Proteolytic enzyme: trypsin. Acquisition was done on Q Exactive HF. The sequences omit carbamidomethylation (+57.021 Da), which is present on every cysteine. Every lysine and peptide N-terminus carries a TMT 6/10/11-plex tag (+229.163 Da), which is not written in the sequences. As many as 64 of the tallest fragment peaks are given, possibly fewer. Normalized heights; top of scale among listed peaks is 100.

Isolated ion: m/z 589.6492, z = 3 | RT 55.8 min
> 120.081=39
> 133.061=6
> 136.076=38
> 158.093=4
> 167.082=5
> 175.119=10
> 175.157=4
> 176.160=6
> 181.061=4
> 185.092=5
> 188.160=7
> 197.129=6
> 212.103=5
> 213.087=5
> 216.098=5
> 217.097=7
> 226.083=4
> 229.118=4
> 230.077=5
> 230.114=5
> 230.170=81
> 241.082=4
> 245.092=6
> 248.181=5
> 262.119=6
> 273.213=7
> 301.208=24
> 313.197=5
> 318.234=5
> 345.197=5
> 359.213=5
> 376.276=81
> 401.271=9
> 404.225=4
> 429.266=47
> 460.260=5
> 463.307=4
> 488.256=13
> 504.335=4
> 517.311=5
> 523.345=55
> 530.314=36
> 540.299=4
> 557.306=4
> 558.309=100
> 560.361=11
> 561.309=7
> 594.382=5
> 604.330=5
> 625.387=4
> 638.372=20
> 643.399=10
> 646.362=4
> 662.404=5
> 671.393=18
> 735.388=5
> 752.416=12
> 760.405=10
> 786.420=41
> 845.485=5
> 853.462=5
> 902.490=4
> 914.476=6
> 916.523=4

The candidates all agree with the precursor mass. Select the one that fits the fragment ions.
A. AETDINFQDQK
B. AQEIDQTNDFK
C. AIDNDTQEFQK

The answer is B. Number of matched b and y ions: 4 for A, 11 for B and 3 for C.

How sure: near certain, 99%
Assigned peaks:
376.276: y1
523.345: y2
638.372: y3
752.416: y4
853.462: y5
301.208: b1
429.266: b2
558.309: b3
671.393: b4
786.420: b5
914.476: b6
735.388: y4-NH3
540.299: b3-H2O
273.213: a1
401.271: a2
530.314: a3
643.399: a4
212.103: int(QT-H2O)
216.098: int(TN)
229.118: int(ID)
230.077: int(ND)
230.114: int(QT)
120.081: imm(F)
230.170: intact tag